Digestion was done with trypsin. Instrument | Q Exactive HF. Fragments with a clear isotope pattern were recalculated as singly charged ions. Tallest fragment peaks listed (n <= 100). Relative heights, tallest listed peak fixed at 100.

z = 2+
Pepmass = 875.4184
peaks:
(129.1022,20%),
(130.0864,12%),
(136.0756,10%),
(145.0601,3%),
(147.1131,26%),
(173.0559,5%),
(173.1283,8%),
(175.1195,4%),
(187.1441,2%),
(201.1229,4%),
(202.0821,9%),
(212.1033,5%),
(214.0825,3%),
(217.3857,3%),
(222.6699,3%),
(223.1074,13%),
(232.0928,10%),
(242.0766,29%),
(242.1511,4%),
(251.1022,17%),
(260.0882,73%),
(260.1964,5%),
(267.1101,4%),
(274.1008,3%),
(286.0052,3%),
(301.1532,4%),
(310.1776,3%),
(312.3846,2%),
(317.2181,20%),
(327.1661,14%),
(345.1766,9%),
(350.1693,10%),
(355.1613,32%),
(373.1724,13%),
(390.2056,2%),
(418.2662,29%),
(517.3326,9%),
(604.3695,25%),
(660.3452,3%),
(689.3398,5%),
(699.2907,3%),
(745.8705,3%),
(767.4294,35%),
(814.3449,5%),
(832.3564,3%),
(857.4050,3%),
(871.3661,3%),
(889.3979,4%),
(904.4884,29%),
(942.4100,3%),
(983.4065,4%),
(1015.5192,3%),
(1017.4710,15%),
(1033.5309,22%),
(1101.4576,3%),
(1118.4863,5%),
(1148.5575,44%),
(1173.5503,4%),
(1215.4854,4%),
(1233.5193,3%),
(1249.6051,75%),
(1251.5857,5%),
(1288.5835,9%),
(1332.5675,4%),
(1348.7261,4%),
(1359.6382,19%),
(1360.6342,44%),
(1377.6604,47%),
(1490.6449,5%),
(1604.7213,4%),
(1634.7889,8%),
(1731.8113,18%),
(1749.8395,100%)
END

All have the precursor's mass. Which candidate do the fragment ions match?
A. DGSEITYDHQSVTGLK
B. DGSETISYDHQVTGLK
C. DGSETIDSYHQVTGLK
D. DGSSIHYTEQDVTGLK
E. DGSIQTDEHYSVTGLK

E. b and y ions matched: 13 for A, 12 for B, 12 for C, 13 for D and 21 for E.

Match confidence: almost certain
Marked peaks:
prec 1749.8395
y11 1249.6051
b3 260.0882
y12 1377.6604
y12-NH3 1360.6342
y10 1148.5575
y7 767.4294
b4-H2O 355.1613
y4 418.2662
y8 904.4884
b3-H2O 242.0766
y1 147.1131
y6 604.3695
y9 1033.5309
y1-H2O 129.1022
y3 317.2181
y12-H2O 1359.6382
int YS 251.1022
int YS-CO 223.1074
b4 373.1724
y1-NH3 130.0864
immonium Y 136.0756
int YSV 350.1693
a3 232.0928
y5 517.3326
a4 345.1766
int SI-CO 173.1283
y15 1634.7889
y2 260.1964
y12++ 689.3398
b2 173.0559
b14 1490.6449
int SI 201.1229
b9 983.4065
int EH 267.1101
b12 1332.5675
int IQ 242.1511
b11-H2O 1215.4854
y13++ 745.8705
y9-H2O 1015.5192
a2 145.0601
b7-H2O 699.2907